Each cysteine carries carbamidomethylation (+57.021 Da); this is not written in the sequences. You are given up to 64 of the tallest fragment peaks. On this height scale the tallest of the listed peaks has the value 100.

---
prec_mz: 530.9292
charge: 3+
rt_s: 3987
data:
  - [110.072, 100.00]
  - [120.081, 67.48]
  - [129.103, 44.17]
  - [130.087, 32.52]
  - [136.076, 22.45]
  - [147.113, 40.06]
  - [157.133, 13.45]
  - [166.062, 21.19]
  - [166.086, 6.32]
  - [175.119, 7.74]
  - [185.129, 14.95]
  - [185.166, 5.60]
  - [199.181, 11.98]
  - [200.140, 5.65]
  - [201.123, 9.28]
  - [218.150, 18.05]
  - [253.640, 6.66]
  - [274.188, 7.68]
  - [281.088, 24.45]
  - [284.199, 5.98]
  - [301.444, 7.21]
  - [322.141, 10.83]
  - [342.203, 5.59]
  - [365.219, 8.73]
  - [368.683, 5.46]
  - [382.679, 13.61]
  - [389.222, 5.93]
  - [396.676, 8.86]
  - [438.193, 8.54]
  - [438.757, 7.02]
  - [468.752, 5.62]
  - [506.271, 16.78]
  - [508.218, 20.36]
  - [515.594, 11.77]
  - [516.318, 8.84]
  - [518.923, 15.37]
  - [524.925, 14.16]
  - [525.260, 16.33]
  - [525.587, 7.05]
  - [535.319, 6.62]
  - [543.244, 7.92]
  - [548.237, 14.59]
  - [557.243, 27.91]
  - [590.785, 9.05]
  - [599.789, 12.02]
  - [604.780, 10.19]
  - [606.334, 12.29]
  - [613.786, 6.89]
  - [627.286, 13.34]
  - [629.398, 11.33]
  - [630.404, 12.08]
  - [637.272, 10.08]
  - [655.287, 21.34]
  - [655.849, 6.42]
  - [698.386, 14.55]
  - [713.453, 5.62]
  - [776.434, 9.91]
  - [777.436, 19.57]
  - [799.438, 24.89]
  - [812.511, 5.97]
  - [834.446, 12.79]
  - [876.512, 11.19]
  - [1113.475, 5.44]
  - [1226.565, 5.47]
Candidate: [Formyl]-HDLNFHTYGLFAK (confidence 0.85); else something unlisted (confidence 0.15)
Mass error: +1.9 ppm
Explained intensity: 68%
Backbone bonds with an ion: 11 of 12
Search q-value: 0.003
From protein: Sucrase-isomaltase, intestinal (si, A0AC58HWA7)
Protein's organism: Danio rerio
Observed mass: 1589.766 Da
Residues whose order the peaks leave open: L3-N4
Identified fragments: 110.072 is immonium H; 120.081 is immonium F; 129.103 is y(1)-H2O; 147.113 is y(1); 130.087 is y(1)-NH3; 557.243 is b(9)(2+); 799.438 is y(7); 281.088 is b(2); 136.076 is immonium Y; 655.287 is b(5); 166.062 is b(1); 508.218 is b(4); 218.150 is y(2); 525.260 is parent-NH3(3+); 548.237 is b(9)-H2O(2+); 698.386 is y(6); 524.925 is parent-H2O(3+); 627.286 is a(5); 322.141 is internal-TYG; 604.780 is b(10)-H2O(2+); 637.272 is b(5)-H2O; 201.123 is y(2)-NH3; 396.676 is b(6)(2+); 365.219 is y(3); 438.193 is b(7)-H2O(2+); 613.786 is b(10)(2+); 535.319 is y(5); 655.849 is y(11)(2+); 389.222 is internal-GLFA; 200.140 is y(2)-H2O; 468.752 is y(8)(2+); 1226.565 is b(10); 1113.475 is b(9)

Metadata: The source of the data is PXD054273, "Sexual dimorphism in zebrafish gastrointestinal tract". This one is from Danio rerio. Label-free proteomics of the zebrafish gastrointestinal tract to identify proteins underlying sexual dimorphism in digestion, absorption and drug metabolism. The sample: material: gastrointestinal tract. Digestion was done with trypsin. MS instrument: Q Exactive HF | fragmentation: HCD.